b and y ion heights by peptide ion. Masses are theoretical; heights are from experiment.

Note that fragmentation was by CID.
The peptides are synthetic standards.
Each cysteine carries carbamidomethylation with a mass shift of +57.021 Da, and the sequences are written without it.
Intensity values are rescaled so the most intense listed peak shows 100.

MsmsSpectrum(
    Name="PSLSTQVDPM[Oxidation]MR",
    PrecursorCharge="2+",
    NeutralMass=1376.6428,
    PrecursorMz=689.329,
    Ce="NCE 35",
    masses=np.array([298.176, 306.159, 385.208, 453.195, 486.256, 497.228, 540.744, 550.248, 597.286, 614.314, 640.802, 665.275, 713.383, 764.343, 828.410, 892.402, 993.449, 1072.498, 1080.481, 1193.565, 1203.538, 1280.597]),
    heights=np.array([5, 2, 6, 2, 15, 2, 1, 100, 8, 16, 3, 44, 12, 34, 65, 22, 18, 1, 19, 5, 3, 2]),
    ion=["b3", "y2", "b4", "y3", "b5", "y8^2+", "y9^2+", "y4", "y10^2+", "b6", "y11^2+", "y5", "b7", "y6", "b8", "y7", "y8", "b10", "y9", "y10", "b11", "y11"]
)

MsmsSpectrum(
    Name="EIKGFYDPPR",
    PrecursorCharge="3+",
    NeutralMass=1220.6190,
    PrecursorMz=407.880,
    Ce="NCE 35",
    masses=np.array([175.119, 185.116, 186.118, 243.134, 272.172, 324.161, 369.224, 427.208, 484.251, 490.253]),
    heights=np.array([2, 33, 5, 37, 11, 9, 100, 3, 38, 4]),
    ion=["y1", "y3^2+", "b3^2+", "b2", "y2", "y5^2+", "y3", "b7^2+", "y4", "y8^2+"]
)

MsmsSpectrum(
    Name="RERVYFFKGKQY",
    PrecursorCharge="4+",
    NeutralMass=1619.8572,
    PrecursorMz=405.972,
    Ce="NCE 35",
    masses=np.array([182.081, 221.630, 248.132, 286.151, 310.140, 312.179, 352.696, 360.855, 376.210, 385.713, 393.878, 395.217, 426.230, 438.235, 445.912, 459.248, 480.602, 488.926, 495.256, 499.764, 540.779, 563.811, 592.322, 623.351, 656.370]),
    heights=np.array([6, 3, 2, 2, 4, 3, 8, 4, 2, 2, 6, 100, 30, 46, 4, 2, 57, 3, 20, 46, 3, 9, 2, 4, 12]),
    ion=["y1", "b3^2+", "y4^2+", "b2", "y2", "y5^2+", "b5^2+", "y8^3+", "b8^3+", "y6^2+", "y9^3+", "b9^3+", "b6^2+", "y3", "y10^3+", "y7^2+", "b11^3+", "y11^3+", "y4", "b7^2+", "y8^2+", "b8^2+", "b9^2+", "y5", "b10^2+"]
)

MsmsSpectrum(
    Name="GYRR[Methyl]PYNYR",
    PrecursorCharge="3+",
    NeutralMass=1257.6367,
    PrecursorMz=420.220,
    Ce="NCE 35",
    masses=np.array([169.595, 175.119, 189.100, 221.092, 226.616, 274.159, 308.148, 322.685, 338.182, 356.674, 377.193, 404.217, 441.733, 452.225, 461.238, 519.783, 542.770, 547.310, 601.315, 615.289, 644.363, 712.341, 882.458]),
    heights=np.array([1, 26, 11, 14, 1, 100, 2, 17, 45, 56, 4, 35, 1, 78, 53, 1, 84, 12, 5, 31, 2, 89, 2]),
    ion=["y2^2+", "y1", "b3^2+", "b2", "y3^2+", "b4^2+", "y4^2+", "b5^2+", "y2", "y5^2+", "b3", "b6^2+", "y6^2+", "y3", "b7^2+", "y7^2+", "b8^2+", "b4", "y8^2+", "y4", "b5", "y5", "y6"]
)

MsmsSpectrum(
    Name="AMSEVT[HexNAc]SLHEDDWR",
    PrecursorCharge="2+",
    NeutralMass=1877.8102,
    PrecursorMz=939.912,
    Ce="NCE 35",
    masses=np.array([361.198, 476.225, 518.228, 591.252, 720.295, 795.358, 838.874, 857.354, 904.394, 909.387, 970.438, 1057.470, 1159.530, 1403.599, 1518.626, 1676.740]),
    heights=np.array([18, 4, 2, 1, 4, 2, 100, 8, 3, 1, 3, 4, 4, 1, 11, 15]),
    ion=["y2", "y3", "b5", "y4", "y5", "y11^2+", "y12^2+", "y6", "y13^2+", "b7", "y7", "y8", "b9", "b11", "b12", "y12"]
)

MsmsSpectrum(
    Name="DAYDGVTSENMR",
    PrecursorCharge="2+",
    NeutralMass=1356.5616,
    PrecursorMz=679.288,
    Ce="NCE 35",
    masses=np.array([306.159, 350.135, 420.202, 447.211, 465.162, 504.724, 522.183, 549.245, 586.256, 621.251, 621.775, 636.277, 722.299, 737.325, 809.331, 836.393, 893.415, 938.374, 1008.441, 1052.417, 1171.505, 1183.457]),
    heights=np.array([3, 5, 9, 2, 10, 4, 6, 12, 45, 57, 16, 36, 16, 100, 6, 8, 26, 5, 27, 3, 2, 5]),
    ion=["y2", "b3", "y3", "y8^2+", "b4", "y9^2+", "b5", "y4", "y10^2+", "b6", "y11^2+", "y5", "b7", "y6", "b8", "y7", "y8", "b9", "y9", "b10", "y10", "b11"]
)

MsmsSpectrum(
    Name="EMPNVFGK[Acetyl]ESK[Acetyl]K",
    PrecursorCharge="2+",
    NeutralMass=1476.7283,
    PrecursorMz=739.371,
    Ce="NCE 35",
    masses=np.array([404.250, 454.248, 533.293, 571.254, 609.330, 674.850, 703.398, 718.323, 760.420, 907.488, 945.450, 1006.557, 1074.492, 1217.652, 1331.630]),
    heights=np.array([3, 2, 5, 4, 100, 2, 3, 4, 21, 33, 2, 4, 2, 5, 2]),
    ion=["y3", "y7^2+", "y4", "b5", "y10^2+", "y11^2+", "y5", "b6", "y6", "y7", "b8", "y8", "b9", "y10", "b11"]
)

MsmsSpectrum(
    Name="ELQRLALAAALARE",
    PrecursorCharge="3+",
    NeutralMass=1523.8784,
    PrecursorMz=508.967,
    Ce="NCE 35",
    masses=np.array([148.060, 280.164, 304.162, 315.682, 351.201, 356.211, 375.199, 407.743, 412.753, 448.272, 483.790, 488.283, 499.803, 519.309, 559.320, 575.851, 611.369, 630.357, 641.883, 689.420, 701.394, 711.415, 814.478, 824.499, 895.536, 966.573, 1037.610]),
    heights=np.array([5, 1, 22, 4, 5, 4, 66, 4, 13, 47, 66, 52, 3, 66, 44, 56, 28, 27, 4, 100, 9, 5, 3, 5, 4, 1, 3]),
    ion=["y1", "y5^2+", "y2", "y6^2+", "y7^2+", "b6^2+", "y3", "y8^2+", "b7^2+", "b8^2+", "b9^2+", "y4", "y10^2+", "b10^2+", "y5", "b11^2+", "b12^2+", "y6", "y12^2+", "b13^2+", "y7", "b6", "y8", "b7", "b8", "b9", "b10"]
)

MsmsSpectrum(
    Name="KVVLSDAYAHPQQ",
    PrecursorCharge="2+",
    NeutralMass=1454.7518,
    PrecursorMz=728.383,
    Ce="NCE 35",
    masses=np.array([228.171, 275.135, 327.239, 357.213, 372.188, 440.323, 465.209, 474.263, 509.247, 527.355, 542.793, 565.267, 580.284, 591.319, 614.801, 642.382, 655.349, 664.336, 713.419, 743.347, 814.384, 876.483, 929.411, 947.520, 1016.443, 1084.579, 1129.527, 1181.631, 1228.596, 1309.690, 1327.664]),
    heights=np.array([2, 3, 6, 1, 57, 14, 2, 2, 11, 6, 3, 3, 15, 3, 3, 25, 64, 8, 15, 14, 28, 13, 22, 20, 54, 100, 31, 5, 36, 6, 14]),
    ion=["b2", "y2", "b3", "b7^2+", "y3", "b4", "y8^2+", "b9^2+", "y4", "b5", "b10^2+", "y10^2+", "y5", "b11^2+", "y11^2+", "b6", "b12^2+", "y12^2+", "b7", "y6", "y7", "b8", "y8", "b9", "y9", "b10", "y10", "b11", "y11", "b12", "y12"]
)

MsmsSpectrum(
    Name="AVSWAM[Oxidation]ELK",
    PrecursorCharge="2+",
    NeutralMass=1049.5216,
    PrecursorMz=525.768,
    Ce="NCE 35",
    masses=np.array([171.113, 258.145, 260.197, 389.239, 440.715, 444.224, 490.250, 515.261, 536.275, 607.312, 662.297, 791.339, 793.391, 880.423, 904.423]),
    heights=np.array([15, 6, 4, 4, 71, 4, 3, 3, 8, 27, 3, 3, 17, 100, 9]),
    ion=["b2", "b3", "y2", "y3", "y7^2+", "b4", "y8^2+", "b5", "y4", "y5", "b6", "b7", "y6", "y7", "b8"]
)

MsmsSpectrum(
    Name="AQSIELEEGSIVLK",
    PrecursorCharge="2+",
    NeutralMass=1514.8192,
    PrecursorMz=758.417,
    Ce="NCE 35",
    masses=np.array([260.197, 287.135, 359.265, 400.219, 472.349, 494.290, 529.262, 558.811, 559.381, 615.353, 616.403, 642.346, 658.869, 722.898, 745.445, 771.388, 874.488, 900.431, 957.452, 987.572, 1044.484, 1116.615, 1157.568, 1229.699, 1256.637, 1316.731, 1369.721]),
    heights=np.array([18, 7, 50, 5, 34, 4, 11, 1, 21, 2, 54, 18, 6, 5, 50, 7, 89, 18, 14, 82, 28, 100, 53, 30, 46, 87, 45]),
    ion=["y2", "b3", "y3", "b4", "y4", "y9^2+", "b5", "y10^2+", "y5", "y11^2+", "y6", "b6", "y12^2+", "y13^2+", "y7", "b7", "y8", "b8", "b9", "y9", "b10", "y10", "b11", "y11", "b12", "y12", "b13"]
)